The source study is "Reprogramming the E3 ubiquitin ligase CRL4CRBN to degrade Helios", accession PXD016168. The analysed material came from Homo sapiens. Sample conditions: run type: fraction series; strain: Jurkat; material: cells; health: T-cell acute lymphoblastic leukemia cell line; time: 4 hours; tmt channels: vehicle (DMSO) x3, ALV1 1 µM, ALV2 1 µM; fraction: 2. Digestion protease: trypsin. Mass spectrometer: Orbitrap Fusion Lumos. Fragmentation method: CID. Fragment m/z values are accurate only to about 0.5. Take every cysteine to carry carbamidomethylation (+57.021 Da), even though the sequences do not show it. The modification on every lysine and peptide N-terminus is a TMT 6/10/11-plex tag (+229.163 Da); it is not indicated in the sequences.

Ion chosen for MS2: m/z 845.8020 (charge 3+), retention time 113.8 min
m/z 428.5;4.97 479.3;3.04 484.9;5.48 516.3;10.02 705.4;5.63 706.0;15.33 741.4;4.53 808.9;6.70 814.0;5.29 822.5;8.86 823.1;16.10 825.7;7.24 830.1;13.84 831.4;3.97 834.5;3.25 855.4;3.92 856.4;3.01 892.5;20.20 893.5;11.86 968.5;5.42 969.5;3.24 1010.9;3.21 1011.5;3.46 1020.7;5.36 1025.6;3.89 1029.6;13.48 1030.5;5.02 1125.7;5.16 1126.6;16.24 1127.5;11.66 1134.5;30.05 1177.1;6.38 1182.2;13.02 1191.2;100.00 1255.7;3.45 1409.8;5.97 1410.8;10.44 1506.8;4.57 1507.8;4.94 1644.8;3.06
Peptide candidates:
  QASPQNLGTPGLLHPQTSPLLH (confidence 0.99)
Intensity explained: 68% | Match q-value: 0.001 | Taxon: Homo sapiens | Neutral mass: 2534.384 Da | Specificity: one end was not made by the enzyme
Identified fragments: 479.3 is y4 | 516.3 is b3 | 705.4 is y13 2+ | 741.4 is b5 | 822.5 is b14 2+ | 855.4 is b6 | 892.5 is y8 | 893.5 is y8 isotope | 968.5 is b7 | 969.5 is b7 isotope | 1011.5 is y9-H2O | 1025.6 is b8 | 1029.6 is y9 | 1030.5 is y9 isotope | 1126.6 is b9 | 1127.5 is b9 isotope | 1134.5 is b20 2+ | 1191.2 is b21 2+ | 1255.7 is y11 | 1409.8 is y13 | 1506.8 is b13 | 1507.8 is b13 isotope